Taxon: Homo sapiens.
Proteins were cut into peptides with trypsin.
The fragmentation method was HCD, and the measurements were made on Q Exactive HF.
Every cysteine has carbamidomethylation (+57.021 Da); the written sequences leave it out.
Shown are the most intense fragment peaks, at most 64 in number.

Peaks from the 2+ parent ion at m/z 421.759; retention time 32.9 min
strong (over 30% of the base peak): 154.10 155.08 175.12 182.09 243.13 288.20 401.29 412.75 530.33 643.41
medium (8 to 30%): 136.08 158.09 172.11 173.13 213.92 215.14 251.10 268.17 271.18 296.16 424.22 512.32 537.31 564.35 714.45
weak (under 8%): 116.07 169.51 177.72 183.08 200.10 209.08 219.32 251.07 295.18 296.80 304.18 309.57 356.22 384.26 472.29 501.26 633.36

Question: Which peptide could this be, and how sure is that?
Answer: QALELLR
Conf.: 98%
Next best: none in contention

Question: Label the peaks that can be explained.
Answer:
175.12 y1
288.20 y2
401.29 y3
530.33 y4
643.41 y5
714.45 y6
200.10 b2
158.09 y1-NH3
271.18 y2-NH3
384.26 y3-NH3
512.32 y4-H2O
182.09 b2-H2O
183.08 b2-NH3
295.18 b3-H2O
296.16 b3-NH3
424.22 b4-H2O
537.31 b5-H2O
172.11 a2
412.75 precursor-H2O^2
215.14 int. LE-CO
243.13 int. LE
356.22 int. LEL

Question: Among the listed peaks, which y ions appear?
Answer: y1, y2, y3, y4, y5 and y6.

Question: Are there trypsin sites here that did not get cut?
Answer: Missed sites: 0.

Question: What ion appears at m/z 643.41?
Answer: The peak at m/z 643.41 is the ion y5, which here means the last 5 residues (LELLR), charge 1+.